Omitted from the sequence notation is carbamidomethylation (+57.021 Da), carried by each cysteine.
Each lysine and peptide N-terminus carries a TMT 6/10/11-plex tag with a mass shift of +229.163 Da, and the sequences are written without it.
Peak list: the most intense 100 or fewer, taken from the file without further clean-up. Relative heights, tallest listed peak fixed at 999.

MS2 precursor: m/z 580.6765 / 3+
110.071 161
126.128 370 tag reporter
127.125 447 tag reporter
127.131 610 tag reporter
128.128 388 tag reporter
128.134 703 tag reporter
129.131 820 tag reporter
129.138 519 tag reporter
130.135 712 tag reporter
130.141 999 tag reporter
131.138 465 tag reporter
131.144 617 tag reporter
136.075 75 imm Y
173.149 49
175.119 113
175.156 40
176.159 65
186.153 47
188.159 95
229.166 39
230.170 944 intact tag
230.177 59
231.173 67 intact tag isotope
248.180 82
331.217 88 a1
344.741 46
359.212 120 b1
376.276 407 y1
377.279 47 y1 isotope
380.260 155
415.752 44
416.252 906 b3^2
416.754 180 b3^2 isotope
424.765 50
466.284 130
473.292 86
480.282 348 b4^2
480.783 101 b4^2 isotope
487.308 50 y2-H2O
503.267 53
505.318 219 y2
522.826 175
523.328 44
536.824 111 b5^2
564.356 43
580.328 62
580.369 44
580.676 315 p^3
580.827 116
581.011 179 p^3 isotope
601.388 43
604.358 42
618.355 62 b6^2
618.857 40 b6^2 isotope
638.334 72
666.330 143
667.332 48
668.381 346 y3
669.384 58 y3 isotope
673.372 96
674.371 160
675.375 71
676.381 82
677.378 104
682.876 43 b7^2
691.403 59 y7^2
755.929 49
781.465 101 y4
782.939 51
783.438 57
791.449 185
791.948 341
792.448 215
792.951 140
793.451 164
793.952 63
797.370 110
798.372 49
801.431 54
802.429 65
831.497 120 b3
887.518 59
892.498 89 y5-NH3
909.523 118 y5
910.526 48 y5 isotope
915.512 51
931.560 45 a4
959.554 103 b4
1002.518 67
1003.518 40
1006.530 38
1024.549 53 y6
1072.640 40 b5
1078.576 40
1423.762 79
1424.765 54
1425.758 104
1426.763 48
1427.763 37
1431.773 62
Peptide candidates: {"EKDQIYEK": 0.99}
Chemical formula: C70[13C]12H133N14[15N]3O23
Monoisotopic mass: 1739.0074 Da
Precursor error: +0.2 ppm
Intensity explained: 71%
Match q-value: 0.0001
Precursor neutral mass: 1739.008 Da
Residues whose order the peaks leave open: none

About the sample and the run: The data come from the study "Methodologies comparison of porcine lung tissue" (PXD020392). Species of origin: Sus scrofa domesticus. The study compares lung proteomes of control pigs and pigs that breathed hydrogen sulfide, using this as a test case for MS2, SPS-MS3 and real-time-search MS3 acquisition of TMT-labelled peptides. All conditions are pooled in one TMT 11-plex, so each run holds a mix of control and H2S samples and differs only in acquisition method. Sample details: material: lung tissue; tmt mix: control and hydrogen sulfide inhalation lung samples; fraction: fraction 4. Digestion of the proteins employed trypsin. How were the spectra acquired? On Orbitrap Fusion Lumos, using HCD.